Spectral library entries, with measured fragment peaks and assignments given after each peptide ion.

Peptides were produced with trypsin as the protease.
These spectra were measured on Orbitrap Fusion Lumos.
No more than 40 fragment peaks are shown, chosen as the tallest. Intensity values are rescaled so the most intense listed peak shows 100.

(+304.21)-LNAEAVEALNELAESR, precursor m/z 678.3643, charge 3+
#1 peak 175.119 / 6 y1
#2 peak 201.086 / 7 AE internal
#3 peak 226.815 / 15
#4 peak 226.832 / 8
#5 peak 229.118 / 8 VE internal
#6 peak 244.094 / 5 NE internal
#7 peak 262.151 / 19 y2
#8 peak 279.682 / 7
#9 peak 300.155 / 8 EAV internal
#10 peak 302.193 / 7
#11 peak 357.176 / 6 LNE internal
#12 peak 358.202 / 5
#13 peak 366.714 / 30
#14 peak 391.194 / 9 y3
#15 peak 402.233 / 34
#16 peak 418.298 / 12 b1
#17 peak 428.214 / 4 EALN internal
#18 peak 451.767 / 18
#19 peak 462.231 / 22 y4
#20 peak 516.288 / 6
#21 peak 532.341 / 27 b2
#22 peak 575.314 / 22 y5
#23 peak 603.379 / 38 b3
#24 peak 704.357 / 15 y6
#25 peak 704.428 / 4 a4
#26 peak 732.421 / 60 b4
#27 peak 775.465 / 4 a5
#28 peak 801.374 / 6 y7-17
#29 peak 803.458 / 100 b5
#30 peak 818.400 / 43 y7
#31 peak 829.369 / 5
#32 peak 902.528 / 12 b6
#33 peak 931.484 / 24 y8
#34 peak 1002.521 / 23 y9
#35 peak 1031.567 / 7 b7
#36 peak 1102.599 / 6 b8
#37 peak 1113.560 / 5 y10-18
#38 peak 1114.551 / 6
#39 peak 1131.563 / 22 y10
#40 peak 1231.638 / 5
Match confidence: almost certain, 99%